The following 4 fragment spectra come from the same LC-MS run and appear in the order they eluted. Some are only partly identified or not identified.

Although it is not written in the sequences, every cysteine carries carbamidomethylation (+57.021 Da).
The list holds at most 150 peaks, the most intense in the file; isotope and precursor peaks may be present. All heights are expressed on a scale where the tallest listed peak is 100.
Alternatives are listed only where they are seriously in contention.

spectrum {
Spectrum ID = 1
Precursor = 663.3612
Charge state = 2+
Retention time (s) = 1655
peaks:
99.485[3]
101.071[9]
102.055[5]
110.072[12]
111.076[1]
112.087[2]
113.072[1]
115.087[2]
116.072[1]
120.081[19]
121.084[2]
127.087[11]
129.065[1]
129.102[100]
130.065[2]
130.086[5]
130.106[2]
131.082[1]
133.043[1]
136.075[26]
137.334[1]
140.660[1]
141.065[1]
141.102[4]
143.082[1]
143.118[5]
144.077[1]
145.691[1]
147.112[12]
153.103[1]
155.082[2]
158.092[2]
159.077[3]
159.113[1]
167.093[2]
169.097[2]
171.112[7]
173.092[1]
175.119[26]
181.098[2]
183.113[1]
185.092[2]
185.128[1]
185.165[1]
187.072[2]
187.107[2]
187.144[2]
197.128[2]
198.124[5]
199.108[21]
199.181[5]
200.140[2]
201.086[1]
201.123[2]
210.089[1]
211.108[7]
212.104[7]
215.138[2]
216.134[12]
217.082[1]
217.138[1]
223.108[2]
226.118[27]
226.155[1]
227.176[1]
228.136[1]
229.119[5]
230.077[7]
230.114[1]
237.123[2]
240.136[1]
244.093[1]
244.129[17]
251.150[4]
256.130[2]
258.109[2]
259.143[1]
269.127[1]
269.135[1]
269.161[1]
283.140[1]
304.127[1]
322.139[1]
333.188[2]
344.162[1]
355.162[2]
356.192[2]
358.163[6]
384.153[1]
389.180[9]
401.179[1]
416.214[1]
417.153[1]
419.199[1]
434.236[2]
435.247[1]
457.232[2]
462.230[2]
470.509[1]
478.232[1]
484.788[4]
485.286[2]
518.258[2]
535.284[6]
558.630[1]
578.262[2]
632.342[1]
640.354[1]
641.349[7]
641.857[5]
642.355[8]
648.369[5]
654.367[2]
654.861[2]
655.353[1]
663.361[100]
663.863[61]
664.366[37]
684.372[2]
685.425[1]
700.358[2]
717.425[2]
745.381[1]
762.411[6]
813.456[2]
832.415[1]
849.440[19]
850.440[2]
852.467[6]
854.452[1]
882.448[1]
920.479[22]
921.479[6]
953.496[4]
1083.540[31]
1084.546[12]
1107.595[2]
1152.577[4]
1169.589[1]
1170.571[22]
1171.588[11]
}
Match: unidentified

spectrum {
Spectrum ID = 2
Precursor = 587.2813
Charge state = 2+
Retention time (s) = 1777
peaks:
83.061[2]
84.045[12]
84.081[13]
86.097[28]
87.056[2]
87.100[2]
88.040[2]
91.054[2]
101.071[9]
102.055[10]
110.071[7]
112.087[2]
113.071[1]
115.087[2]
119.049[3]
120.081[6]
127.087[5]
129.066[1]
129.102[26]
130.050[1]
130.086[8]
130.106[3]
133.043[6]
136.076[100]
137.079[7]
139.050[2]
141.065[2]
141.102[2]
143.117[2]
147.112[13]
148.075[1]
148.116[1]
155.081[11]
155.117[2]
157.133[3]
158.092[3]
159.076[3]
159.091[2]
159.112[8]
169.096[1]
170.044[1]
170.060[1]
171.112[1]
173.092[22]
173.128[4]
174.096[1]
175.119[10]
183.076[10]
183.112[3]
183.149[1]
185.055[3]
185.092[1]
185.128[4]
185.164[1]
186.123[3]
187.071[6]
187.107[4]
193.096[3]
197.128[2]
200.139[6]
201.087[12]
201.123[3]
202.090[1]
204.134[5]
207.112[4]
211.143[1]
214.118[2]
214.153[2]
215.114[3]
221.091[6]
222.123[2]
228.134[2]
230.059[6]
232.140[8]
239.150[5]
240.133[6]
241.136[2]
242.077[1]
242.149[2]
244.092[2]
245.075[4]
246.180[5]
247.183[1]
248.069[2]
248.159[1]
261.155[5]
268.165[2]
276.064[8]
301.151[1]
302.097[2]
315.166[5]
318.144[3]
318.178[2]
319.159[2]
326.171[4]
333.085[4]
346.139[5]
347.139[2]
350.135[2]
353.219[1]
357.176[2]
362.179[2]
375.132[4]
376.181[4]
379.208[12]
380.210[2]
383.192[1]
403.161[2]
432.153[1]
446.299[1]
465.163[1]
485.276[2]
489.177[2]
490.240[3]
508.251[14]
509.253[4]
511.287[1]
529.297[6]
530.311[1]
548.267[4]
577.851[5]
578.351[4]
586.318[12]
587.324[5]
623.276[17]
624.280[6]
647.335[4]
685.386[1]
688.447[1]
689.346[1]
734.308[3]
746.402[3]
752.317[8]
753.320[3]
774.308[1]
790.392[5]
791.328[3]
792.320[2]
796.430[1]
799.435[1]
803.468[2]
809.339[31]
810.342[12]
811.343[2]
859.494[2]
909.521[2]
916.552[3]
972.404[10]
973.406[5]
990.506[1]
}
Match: no confident match
Several fragments fit a peptide of similar m/z: EAYGEDEFGR [z=2] - 175.119 (y1); 201.087 (b2); 232.140 (y2); 379.208 (y3); 508.251 (y4); 623.276 (y5); 752.317 (y6); 809.339 (y7); 972.404 (y8)

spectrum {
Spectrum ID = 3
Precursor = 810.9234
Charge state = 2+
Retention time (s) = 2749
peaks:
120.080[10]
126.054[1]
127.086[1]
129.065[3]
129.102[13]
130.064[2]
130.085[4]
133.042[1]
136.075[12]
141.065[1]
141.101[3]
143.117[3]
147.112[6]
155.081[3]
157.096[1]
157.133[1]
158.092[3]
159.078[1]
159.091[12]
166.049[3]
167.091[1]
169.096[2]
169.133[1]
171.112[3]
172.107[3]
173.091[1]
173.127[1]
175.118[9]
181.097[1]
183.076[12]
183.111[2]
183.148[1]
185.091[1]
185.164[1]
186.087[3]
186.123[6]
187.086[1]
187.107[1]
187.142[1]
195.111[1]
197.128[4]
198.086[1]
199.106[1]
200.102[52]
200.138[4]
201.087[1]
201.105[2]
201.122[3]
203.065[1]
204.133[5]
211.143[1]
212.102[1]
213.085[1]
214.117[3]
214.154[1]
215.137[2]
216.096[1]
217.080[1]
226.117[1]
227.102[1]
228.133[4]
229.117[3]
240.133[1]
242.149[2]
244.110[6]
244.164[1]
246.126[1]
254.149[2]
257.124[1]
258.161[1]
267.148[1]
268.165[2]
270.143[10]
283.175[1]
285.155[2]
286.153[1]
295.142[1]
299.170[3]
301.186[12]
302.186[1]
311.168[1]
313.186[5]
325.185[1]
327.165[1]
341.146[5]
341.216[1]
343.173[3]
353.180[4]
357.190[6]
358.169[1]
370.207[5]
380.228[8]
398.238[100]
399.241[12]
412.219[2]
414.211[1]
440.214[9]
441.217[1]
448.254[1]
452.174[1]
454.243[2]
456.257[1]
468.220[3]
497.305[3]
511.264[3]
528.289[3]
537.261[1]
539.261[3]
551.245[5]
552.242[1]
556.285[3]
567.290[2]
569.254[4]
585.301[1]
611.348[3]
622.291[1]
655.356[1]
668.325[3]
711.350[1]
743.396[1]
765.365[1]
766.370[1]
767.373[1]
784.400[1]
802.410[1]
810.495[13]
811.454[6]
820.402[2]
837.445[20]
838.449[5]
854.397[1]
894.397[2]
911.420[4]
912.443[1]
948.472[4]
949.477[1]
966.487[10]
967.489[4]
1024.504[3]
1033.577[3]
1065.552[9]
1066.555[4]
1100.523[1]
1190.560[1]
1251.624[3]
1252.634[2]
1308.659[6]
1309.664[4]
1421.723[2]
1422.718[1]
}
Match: no peptide assigned

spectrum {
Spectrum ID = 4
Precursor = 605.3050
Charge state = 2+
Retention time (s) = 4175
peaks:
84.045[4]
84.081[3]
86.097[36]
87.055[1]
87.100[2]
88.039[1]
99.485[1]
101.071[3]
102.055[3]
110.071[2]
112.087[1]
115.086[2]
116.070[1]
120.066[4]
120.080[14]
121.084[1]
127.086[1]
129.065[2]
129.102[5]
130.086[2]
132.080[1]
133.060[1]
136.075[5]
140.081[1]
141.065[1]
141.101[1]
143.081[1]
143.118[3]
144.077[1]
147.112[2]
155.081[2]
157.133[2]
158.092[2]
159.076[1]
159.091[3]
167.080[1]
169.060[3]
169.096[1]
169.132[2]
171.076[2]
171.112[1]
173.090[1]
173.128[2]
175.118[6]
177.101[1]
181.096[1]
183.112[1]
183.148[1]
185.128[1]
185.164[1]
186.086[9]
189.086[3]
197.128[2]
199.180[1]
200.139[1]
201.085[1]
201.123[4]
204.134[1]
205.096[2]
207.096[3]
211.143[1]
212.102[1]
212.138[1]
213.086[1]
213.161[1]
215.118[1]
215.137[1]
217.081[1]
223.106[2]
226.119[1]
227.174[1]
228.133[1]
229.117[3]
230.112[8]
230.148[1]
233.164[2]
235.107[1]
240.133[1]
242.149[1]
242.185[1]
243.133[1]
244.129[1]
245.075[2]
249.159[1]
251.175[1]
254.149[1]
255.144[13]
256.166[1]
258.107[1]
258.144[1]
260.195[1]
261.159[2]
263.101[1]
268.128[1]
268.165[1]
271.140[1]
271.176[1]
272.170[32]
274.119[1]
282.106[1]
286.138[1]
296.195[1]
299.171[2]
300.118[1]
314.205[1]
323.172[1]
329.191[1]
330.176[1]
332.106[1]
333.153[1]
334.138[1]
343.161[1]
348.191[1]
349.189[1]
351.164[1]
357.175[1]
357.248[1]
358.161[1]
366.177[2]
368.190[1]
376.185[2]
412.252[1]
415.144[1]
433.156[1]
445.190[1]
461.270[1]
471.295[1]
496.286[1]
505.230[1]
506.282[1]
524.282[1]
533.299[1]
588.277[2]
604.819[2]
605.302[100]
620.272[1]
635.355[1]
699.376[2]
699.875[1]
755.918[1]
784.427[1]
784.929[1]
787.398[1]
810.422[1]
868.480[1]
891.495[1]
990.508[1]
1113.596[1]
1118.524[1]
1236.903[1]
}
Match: unidentified

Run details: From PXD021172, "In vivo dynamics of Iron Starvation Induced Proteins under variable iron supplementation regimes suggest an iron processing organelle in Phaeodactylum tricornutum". Source species: Phaeodactylum tricornutum. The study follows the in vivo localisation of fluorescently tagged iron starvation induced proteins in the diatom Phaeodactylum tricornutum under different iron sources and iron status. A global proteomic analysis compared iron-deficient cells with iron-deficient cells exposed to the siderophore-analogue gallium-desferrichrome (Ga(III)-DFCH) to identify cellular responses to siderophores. Conditions of this sample: material: cells. The digesting enzyme was trypsin. Mass spectrometer: Q Exactive Plus.